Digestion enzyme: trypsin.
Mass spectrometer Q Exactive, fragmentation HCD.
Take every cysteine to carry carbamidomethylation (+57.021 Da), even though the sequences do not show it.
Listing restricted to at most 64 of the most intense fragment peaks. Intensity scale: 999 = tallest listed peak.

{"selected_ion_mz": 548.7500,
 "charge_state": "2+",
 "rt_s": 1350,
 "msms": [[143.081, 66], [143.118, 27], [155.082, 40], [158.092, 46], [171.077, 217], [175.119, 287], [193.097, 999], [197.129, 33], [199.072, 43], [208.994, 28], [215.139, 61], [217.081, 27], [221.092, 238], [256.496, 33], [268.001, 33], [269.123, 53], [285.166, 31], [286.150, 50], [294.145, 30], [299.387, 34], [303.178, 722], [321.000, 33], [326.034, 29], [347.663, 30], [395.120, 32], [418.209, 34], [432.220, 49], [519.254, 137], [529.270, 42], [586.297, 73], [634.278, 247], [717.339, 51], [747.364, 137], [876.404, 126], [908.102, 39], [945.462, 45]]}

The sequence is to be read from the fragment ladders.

With a charge of 2+, the precursor at m/z 548.7500 amounts to 1095.485 Da as a neutral molecule.

For the y series, read from the C-terminus and start from water plus a proton (19.018):
y1 175.119: +156.101 = R
y2 303.178: +128.059 = Q
y3 418.209: +115.031 = D
y4 519.254: +101.045 = T
y5 634.278: +115.024 = D
y6 747.364: +113.086 = L/I
y7 876.404: +129.040 = E
End of the y ladder to MH+: 220.09 = a gap that may be G + Y (this step gives no order)

Combined: <gap 220.09>ELDTDQR. These steps give only the mass of each gap. Mass does not tell L from I, so L stands for either.

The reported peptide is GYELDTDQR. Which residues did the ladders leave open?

GY weighs 220.085, for the gap of 220.09.
Whole peptide: calculated 1095.483 Da, measured 1095.485.

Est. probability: 0.99
Marked peaks:
158.09 y1-NH3
175.12 y1
193.10 a2
199.07 internal-DT-H2O
217.08 internal-DT
221.09 b2
285.17 y2-H2O
286.15 y2-NH3
303.18 y2
418.21 y3
519.25 y4
634.28 y5
747.36 y6
876.40 y7